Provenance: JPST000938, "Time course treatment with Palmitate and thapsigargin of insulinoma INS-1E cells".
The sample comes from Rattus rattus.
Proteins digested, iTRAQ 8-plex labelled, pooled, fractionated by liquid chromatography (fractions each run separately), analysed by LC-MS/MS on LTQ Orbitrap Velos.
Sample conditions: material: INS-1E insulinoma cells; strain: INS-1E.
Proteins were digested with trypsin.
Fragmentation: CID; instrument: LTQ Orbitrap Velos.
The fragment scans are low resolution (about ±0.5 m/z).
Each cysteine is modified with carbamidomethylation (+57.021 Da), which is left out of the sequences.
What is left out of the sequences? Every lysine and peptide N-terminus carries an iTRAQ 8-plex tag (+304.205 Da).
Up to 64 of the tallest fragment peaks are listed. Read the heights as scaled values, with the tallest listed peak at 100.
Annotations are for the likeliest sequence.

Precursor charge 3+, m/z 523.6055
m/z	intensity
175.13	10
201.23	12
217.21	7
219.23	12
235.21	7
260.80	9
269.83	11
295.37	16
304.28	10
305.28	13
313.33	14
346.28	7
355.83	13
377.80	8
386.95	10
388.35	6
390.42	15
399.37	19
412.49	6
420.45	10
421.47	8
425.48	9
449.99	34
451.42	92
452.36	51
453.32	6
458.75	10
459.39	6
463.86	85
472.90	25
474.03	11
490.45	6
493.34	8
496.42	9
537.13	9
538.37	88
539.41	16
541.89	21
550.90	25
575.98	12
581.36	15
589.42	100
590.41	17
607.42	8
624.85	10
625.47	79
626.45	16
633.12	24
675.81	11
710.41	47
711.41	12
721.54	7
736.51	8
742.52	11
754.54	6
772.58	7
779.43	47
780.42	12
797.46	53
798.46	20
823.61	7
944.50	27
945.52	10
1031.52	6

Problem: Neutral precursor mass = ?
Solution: Mass (neutral) 1567.795 Da, computed as (m/z − 1.00728) × 3.

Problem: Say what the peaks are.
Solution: [(451.42, "y1 +K"), (538.37, "y2 +S"), (269.83, "y2(2+)"), (625.47, "y3 +S"), (313.33, "y3(2+)"), (772.58, "y4 +F"), (386.95, "y4(2+)"), (581.36, "b2 +M[+15.9949]E"), (710.41, "b3 +E"), (797.46, "b4 +S"), (399.37, "b4(2+)"), (944.50, "b5 +F"), (472.90, "b5(2+)"), (1031.52, "b6 +S"), (607.42, "y3-18"), (754.54, "y4-18"), (377.80, "y4-18(2+)"), (779.43, "b4-18"), (390.42, "b4-18(2+)"), (463.86, "b5-18(2+)"), (539.41, "y2 13C"), (626.45, "y3 13C"), (711.41, "b3 13C"), (780.42, "b4-18 13C"), (798.46, "b4 13C"), (945.52, "b5 13C")]

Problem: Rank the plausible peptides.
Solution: M[+15.9949]EESFSSK (very high)

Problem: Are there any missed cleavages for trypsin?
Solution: No site was missed.

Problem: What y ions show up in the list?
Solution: y1, y2, y3 and y4.